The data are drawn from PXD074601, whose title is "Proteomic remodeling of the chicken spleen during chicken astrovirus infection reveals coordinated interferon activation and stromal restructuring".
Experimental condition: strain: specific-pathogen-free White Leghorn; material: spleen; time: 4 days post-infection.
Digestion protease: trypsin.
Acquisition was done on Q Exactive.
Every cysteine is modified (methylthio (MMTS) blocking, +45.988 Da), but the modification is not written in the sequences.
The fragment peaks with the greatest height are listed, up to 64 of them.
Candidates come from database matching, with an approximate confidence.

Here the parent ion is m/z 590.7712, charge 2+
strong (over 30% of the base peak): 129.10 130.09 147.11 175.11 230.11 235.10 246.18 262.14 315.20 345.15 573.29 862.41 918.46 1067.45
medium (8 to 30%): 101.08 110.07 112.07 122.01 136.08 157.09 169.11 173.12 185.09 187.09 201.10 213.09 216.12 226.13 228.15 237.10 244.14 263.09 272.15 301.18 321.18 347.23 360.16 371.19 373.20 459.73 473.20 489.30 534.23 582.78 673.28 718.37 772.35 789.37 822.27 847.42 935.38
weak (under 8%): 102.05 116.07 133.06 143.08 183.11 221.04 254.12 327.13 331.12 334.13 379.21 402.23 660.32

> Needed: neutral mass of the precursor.
Taking the proton mass 1.00728 off the m/z and then multiplying by 2 gives 1179.528 Da.

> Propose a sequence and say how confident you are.
ICAENDKDVK (high, 99%)

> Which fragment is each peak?
130.09 is y1-NH3; 147.11 is y1; 235.10 is a2; 246.18 is y2; 263.09 is b2; 334.13 is b3; 459.73 is y8++; 473.20 is internal NDKD; 489.30 is y4; 534.23 is y9++; 718.37 is y6; 847.42 is y7; 918.46 is y8; 1067.45 is y9

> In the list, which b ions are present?
b2 and b3.

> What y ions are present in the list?
y1, y2, y4, y6, y7, y8 and y9.

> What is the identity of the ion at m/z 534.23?
m/z 534.23 is assigned as y9++, that is, the last 9 residues (CAENDKDVK), charge 2+.